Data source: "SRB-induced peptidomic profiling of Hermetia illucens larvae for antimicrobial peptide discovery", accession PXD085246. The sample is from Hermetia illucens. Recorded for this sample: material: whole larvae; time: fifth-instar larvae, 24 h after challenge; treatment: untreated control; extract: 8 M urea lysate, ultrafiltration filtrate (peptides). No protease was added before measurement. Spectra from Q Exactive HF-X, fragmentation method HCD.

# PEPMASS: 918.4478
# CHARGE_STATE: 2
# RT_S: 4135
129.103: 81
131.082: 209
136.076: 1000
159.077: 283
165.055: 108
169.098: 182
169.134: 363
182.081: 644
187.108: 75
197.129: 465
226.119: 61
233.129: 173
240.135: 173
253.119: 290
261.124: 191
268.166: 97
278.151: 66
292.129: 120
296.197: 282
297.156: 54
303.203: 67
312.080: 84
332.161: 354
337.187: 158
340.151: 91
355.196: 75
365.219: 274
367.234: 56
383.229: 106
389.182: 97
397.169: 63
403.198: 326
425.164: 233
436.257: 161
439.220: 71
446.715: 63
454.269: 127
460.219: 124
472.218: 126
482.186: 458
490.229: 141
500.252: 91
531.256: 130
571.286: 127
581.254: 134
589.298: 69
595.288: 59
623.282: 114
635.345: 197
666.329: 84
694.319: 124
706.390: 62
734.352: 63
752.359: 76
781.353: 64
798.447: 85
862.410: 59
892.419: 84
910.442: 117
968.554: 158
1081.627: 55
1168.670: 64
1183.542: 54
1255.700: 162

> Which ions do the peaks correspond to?
m/z 182.08: y1
m/z 253.12: y2
m/z 340.15: y3
m/z 439.22: y4
m/z 635.35: y6
m/z 292.13: b3
m/z 389.18: b4
m/z 623.28: b6
m/z 694.32: b7
m/z 781.35: b8
m/z 862.41: b9-H2O
m/z 1183.54: b12-H2O
m/z 595.29: a6
m/z 666.33: a7
m/z 268.17: internal APV
m/z 296.20: internal PVV
m/z 332.16: internal AYP
m/z 355.20: internal SAPV
m/z 367.23: internal APVV
m/z 383.23: internal PVVS
m/z 403.20: internal PYAA
m/z 454.27: internal PVVSA
m/z 490.23: internal PYAAS
m/z 589.30: internal PYAASV
m/z 136.08: imm(Y)

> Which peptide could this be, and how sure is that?
GAYPYAASVYSAPVVSAY
Estimated probability: 0.99
Other candidates: nothing close